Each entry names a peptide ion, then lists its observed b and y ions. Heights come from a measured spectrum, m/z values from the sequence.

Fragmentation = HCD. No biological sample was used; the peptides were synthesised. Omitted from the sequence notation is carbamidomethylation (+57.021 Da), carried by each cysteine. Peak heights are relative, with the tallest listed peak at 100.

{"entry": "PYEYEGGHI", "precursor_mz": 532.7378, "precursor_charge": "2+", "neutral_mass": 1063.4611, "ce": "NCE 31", "peak_mz": [132.102, 261.123, 269.161, 326.182, 383.204, 390.166, 467.190, 512.246, 675.310, 796.315, 804.352, 967.416], "intensity": [6, 75, 54, 15, 33, 25, 7, 29, 35, 6, 100, 50], "assignment": ["y(1)", "b(2)", "y(2)", "y(3)", "y(4)", "b(3)", "b(8)++", "y(5)", "y(6)", "b(7)", "y(7)", "y(8)"]}

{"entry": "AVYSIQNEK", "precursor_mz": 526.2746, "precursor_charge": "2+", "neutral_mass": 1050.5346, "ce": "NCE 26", "peak_mz": [147.113, 171.113, 276.155, 316.174, 334.176, 390.198, 421.208, 441.222, 490.756, 518.257, 631.341, 718.373, 881.436, 980.505], "intensity": [2, 35, 2, 1, 6, 9, 4, 44, 2, 15, 25, 57, 100, 1], "assignment": ["y(1)", "b(2)", "y(2)", "y(5)++", "b(3)", "y(3)", "b(4)", "y(7)++", "y(8)++", "y(4)", "y(5)", "y(6)", "y(7)", "y(8)"]}

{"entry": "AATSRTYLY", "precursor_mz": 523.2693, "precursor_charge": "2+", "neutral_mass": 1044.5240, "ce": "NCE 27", "peak_mz": [143.081, 182.081, 244.129, 295.165, 376.190, 432.732, 452.232, 487.262, 487.751, 588.310, 715.377, 751.373, 802.409, 864.457, 903.457, 974.494], "intensity": [18, 73, 3, 22, 7, 7, 7, 5, 2, 6, 5, 53, 17, 100, 60, 5], "assignment": ["b(2)", "y(1)", "b(3)", "y(2)", "b(7)++", "b(8)++", "y(7)++", "b(5)", "y(8)++", "b(6)", "y(5)", "b(7)", "y(6)", "b(8)", "y(7)", "y(8)"]}

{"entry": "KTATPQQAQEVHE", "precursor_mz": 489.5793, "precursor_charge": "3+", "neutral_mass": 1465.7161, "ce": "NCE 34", "peak_mz": [148.060, 230.150, 250.147, 285.119, 301.187, 314.177, 321.148, 356.667, 378.206, 384.188, 402.235, 413.725, 420.696, 499.287, 513.230, 533.252, 627.346, 641.289, 712.326, 755.405, 826.442, 840.385], "intensity": [60, 5, 4, 100, 8, 26, 4, 4, 9, 13, 89, 4, 2, 17, 23, 10, 44, 29, 51, 12, 3, 14], "assignment": ["y(1)", "b(2)", "b(5)++", "y(2)", "b(3)", "b(6)++", "y(5)++", "y(6)++", "b(7)++", "y(3)", "b(4)", "b(8)++", "y(7)++", "b(5)", "y(4)", "y(9)++", "b(6)", "y(5)", "y(6)", "b(7)", "b(8)", "y(7)"]}

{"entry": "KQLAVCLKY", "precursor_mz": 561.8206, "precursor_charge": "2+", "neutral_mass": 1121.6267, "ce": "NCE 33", "peak_mz": [182.081, 257.161, 310.176, 370.245, 423.260, 441.282, 540.350, 583.291, 682.359, 700.381, 753.396, 813.465, 866.480, 994.539], "intensity": [26, 26, 100, 26, 21, 21, 58, 58, 26, 47, 37, 58, 63, 26], "assignment": ["y(1)", "b(2)", "y(2)", "b(3)", "y(3)", "b(4)", "b(5)", "y(4)", "y(5)", "b(6)", "y(6)", "b(7)", "y(7)", "y(8)"]}

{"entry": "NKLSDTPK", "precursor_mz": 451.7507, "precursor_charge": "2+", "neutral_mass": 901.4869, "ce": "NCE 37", "peak_mz": [147.113, 243.145, 244.166, 345.213, 356.229, 547.272, 660.356], "intensity": [34, 20, 100, 22, 11, 37, 61], "assignment": ["y(1)", "b(2)", "y(2)", "y(3)", "b(3)", "y(5)", "y(6)"]}

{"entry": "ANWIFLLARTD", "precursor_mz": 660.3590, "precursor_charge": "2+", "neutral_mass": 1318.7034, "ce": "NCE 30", "peak_mz": [186.087, 235.092, 372.167, 391.194, 462.231, 485.251, 575.315, 632.319, 688.399, 745.403, 835.467, 948.551, 1085.625, 1134.631], "intensity": [16, 4, 47, 11, 26, 7, 26, 3, 31, 2, 100, 30, 3, 9], "assignment": ["b(2)", "y(2)", "b(3)", "y(3)", "y(4)", "b(4)", "y(5)", "b(5)", "y(6)", "b(6)", "y(7)", "y(8)", "b(9)", "y(9)"]}

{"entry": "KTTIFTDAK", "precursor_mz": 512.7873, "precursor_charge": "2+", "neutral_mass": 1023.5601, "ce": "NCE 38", "peak_mz": [147.113, 218.150, 230.150, 333.177, 434.225, 581.293, 694.377, 795.425, 878.462, 896.472], "intensity": [100, 78, 13, 17, 39, 52, 17, 35, 9, 35], "assignment": ["y(1)", "y(2)", "b(2)", "y(3)", "y(4)", "y(5)", "y(6)", "y(7)", "b(8)", "y(8)"]}